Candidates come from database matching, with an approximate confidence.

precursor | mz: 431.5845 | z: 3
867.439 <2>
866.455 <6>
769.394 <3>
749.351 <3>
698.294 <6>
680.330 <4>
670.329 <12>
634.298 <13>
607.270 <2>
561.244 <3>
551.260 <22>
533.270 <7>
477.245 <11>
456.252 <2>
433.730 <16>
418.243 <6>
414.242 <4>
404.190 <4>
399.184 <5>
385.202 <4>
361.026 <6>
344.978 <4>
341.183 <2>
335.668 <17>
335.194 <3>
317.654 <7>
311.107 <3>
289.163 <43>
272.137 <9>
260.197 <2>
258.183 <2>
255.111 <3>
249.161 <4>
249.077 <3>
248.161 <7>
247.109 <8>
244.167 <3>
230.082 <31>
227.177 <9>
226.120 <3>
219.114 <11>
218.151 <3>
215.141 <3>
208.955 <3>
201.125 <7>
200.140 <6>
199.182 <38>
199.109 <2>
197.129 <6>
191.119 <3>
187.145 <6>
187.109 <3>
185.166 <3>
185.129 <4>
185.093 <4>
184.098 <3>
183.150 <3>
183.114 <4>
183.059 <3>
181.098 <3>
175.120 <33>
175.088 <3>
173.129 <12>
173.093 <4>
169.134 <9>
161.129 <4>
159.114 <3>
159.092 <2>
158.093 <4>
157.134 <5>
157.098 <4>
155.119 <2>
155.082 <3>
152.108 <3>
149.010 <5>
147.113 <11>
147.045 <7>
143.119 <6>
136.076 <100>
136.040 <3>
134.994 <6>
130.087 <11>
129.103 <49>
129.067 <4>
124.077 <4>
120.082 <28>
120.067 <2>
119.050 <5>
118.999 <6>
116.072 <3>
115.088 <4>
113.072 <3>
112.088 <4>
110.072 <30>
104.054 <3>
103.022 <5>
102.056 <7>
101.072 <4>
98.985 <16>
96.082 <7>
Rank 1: LIISPVHDKDR
Assignment confidence: confident
Modified residues: none | Formula: C57H97N17O17 | Precursor error: +5.3 ppm | Explained intensity: 25% | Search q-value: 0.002 | Cleavage: one end was not made by the enzyme | Residues the ladder does not order: K9-D10
Peak identities:
a2 199.182
y1 175.120
Imm-H 110.072
y5^2 335.668
y7^2 433.730
y5 670.329
y8^2 477.245
b2 227.177
y2-H2O 272.137
y4 533.270
y3 418.243
y7 866.455
y6^2 385.202
Imm-R-NH3 112.088
y1-NH3 158.093
y6 769.394

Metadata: The study's record names Candidatus Kuenenia stuttgartensis and Candidatus Brocadia sapporoensis. enzyme=trypsin. The spectra come from Q Exactive, and fragmentation was by HCD.